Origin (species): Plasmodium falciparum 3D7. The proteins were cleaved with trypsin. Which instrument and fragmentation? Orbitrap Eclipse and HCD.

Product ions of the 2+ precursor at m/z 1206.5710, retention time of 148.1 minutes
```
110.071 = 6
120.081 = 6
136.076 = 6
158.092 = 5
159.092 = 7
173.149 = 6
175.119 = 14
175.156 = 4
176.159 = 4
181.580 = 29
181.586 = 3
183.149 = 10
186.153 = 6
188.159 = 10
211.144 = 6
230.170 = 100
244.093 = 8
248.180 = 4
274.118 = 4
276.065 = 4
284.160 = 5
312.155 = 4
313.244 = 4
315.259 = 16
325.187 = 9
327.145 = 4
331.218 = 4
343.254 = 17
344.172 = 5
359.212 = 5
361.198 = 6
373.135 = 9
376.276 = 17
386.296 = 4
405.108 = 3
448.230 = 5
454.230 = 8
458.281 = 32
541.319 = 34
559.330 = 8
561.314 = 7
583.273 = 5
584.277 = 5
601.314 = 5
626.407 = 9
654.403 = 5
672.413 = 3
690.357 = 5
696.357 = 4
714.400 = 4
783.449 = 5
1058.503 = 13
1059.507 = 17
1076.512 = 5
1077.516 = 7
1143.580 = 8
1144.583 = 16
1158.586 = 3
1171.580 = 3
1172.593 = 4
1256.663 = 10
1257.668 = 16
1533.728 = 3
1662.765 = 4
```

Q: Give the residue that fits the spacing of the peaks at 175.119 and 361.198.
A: The step is 186.079; tryptophan (W) has residue mass 186.079 and matches it.

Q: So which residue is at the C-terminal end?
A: Arginine, R.

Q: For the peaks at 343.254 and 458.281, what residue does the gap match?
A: gap=115.027; residue=aspartate (D); residue mass=115.027

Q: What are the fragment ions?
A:
175.119 y1
361.198 y2
448.230 y3
561.314 y4
690.357 y5
1143.580 y9
1256.663 y10
343.254 b1
458.281 b2
158.092 y1-NH3
344.172 y2-NH3
541.319 b3-H3PO4
654.403 b4-H3PO4
783.449 b5-H3PO4
1058.503 b7-H3PO4
1171.580 b8-H3PO4
315.259 a1
325.187 int(PIN)
373.135 int(NEE)
405.108 int(EC(+57.02)D)
454.230 int(PINE)
583.273 int(PINEE)
696.357 int(PINEEL)
159.092 immonium W
230.170 cleaved tag
1172.593 b8-H3PO4 M+1

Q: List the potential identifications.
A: (+229.16)-LDT(+79.97)IEC(+57.02)DIPINEELSWR
ID confidence: near certain, 99%

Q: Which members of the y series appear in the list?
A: y1, y2, y3, y4, y5, y9 and y10.